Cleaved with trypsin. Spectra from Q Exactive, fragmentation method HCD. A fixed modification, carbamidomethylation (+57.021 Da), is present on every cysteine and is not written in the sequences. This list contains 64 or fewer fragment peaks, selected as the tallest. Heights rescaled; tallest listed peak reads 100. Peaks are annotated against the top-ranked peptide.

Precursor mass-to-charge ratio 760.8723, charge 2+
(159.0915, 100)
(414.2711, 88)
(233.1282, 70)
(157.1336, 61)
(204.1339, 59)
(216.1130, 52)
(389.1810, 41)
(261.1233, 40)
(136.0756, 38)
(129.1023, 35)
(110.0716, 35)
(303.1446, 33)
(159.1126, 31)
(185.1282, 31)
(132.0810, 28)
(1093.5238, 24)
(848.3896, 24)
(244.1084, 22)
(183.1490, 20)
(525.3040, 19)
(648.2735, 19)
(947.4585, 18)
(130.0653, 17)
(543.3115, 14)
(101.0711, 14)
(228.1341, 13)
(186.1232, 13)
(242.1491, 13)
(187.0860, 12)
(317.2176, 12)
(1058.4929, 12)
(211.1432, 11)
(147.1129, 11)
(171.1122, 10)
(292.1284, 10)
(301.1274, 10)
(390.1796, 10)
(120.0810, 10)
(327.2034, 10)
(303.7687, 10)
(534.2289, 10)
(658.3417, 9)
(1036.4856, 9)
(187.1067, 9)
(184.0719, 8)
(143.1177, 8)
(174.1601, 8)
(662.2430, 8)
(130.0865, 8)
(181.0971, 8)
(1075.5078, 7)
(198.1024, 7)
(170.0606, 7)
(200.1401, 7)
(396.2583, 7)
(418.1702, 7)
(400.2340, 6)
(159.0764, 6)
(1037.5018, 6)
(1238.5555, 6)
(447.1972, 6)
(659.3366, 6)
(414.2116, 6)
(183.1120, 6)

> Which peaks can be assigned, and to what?
147.1129 is y1 +K; 204.1339 is y2 +G; 317.2176 is y3 +I; 414.2711 is y4 +P; 543.3115 is y5 +E; 658.3417 is y6 +D; 1036.4856 is y10; 1093.5238 is y11 +G; 185.1282 is b2 +AL; 242.1491 is b3 +G; 129.1023 is y1-H2O; 130.0865 is y1-NH3; 186.1232 is y2-H2O; 187.1067 is y2-NH3; 396.2583 is y4-H2O; 525.3040 is y5-H2O; 1075.5078 is y11-H2O; 157.1336 is a2; 143.1177 is LG-CO internal; 171.1122 is LG internal; 183.1490 is PI-CO internal; 211.1432 is PI internal; 216.1130 is GW-CO internal; 244.1084 is GW internal; 301.1274 is GWG internal; 414.2116 is LGWG internal; 136.0756 is Imm-Y; 159.0915 is Imm-W

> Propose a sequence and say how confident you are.
ALGWGGGYTDEPIGK
Certainty: almost certain
Also possible: none

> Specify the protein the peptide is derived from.
Eye-specific diacylglycerol kinase (rdgA, Q09103), residues 908 to 922.

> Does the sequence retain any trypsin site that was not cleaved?
It has none.

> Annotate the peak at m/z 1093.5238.
For m/z 1093.5238, the assignment is y11: the last 11 residues (GGGYTDEPIGK), charge 1+.